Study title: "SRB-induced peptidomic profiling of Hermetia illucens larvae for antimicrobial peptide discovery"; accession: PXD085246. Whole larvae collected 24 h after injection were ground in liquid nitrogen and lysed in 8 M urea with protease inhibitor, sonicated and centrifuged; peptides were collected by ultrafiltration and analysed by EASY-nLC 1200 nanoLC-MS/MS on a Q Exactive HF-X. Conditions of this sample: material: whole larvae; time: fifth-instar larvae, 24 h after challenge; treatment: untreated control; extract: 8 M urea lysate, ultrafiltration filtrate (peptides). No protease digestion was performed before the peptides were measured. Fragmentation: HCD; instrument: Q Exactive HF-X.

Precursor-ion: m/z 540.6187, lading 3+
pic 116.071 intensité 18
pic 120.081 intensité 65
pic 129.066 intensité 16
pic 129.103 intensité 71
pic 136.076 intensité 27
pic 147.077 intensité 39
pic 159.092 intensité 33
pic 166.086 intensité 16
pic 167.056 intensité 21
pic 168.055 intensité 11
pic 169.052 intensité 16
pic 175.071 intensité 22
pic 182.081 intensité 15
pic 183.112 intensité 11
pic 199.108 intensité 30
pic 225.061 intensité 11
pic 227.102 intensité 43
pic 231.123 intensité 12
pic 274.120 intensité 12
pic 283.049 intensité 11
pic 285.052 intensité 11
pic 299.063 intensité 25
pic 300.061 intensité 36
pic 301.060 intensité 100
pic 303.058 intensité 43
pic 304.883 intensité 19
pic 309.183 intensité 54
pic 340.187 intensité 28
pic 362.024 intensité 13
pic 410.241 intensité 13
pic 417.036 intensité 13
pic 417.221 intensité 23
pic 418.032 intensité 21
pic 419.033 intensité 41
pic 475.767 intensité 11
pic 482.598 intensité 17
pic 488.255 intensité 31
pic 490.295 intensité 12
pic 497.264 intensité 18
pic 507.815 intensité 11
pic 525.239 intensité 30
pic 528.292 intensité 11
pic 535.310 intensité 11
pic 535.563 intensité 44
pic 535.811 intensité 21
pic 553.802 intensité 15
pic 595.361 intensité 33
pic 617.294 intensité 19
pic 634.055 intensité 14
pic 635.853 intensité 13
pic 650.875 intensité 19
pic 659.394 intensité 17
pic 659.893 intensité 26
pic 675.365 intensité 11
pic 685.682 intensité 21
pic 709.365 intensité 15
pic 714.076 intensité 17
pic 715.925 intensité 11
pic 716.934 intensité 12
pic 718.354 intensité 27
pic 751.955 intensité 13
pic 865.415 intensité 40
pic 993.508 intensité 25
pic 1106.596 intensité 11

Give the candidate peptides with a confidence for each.
SSPELLKFTEANGRA (prob. 99%)

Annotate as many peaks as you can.
- 120.081: imm. F
- 147.077: a2
- 175.071: b2
- 340.187: int(PEL)
- 417.221: y4
- 482.598: y13^3
- 488.255: y5
- 497.264: y9^2
- 553.802: y10^2
- 617.294: y6
- 718.354: y7
- 865.415: y8
- 993.508: y9
- 1106.596: y10